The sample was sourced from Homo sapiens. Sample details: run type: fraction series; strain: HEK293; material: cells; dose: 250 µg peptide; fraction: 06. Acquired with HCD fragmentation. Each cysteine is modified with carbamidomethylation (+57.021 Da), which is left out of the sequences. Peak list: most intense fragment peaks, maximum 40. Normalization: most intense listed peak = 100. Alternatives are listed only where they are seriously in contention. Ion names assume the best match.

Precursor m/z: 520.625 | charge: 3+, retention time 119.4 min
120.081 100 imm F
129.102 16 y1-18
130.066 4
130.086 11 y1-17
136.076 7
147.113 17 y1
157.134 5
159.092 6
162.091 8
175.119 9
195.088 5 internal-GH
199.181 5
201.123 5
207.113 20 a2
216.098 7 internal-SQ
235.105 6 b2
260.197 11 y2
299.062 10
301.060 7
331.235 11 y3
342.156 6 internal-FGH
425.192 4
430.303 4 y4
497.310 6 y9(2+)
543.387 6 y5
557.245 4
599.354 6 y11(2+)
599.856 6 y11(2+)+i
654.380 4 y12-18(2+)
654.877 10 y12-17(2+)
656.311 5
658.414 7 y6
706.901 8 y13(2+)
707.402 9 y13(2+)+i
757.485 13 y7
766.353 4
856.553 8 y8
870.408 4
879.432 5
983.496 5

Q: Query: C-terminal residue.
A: That is lysine (K).

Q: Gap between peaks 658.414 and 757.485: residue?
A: They sit 99.071 apart, and that matches valine (V) (residue mass 99.068).

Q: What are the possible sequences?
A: FSQFGHVVDIVALK
Estimated probability: 0.99

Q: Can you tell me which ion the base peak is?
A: m/z 120.081 is assigned as imm F, that is, the immonium ion of phenylalanine.

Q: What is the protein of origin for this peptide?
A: U2 small nuclear ribonucleoprotein B'' (SNRPB2, P08579), residues 31 to 44.

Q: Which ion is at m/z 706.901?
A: The signal at m/z 706.901 is annotated y13(2+): the last 13 residues (SQFGHVVDIVALK), charge 2+.

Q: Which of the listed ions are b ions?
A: b2.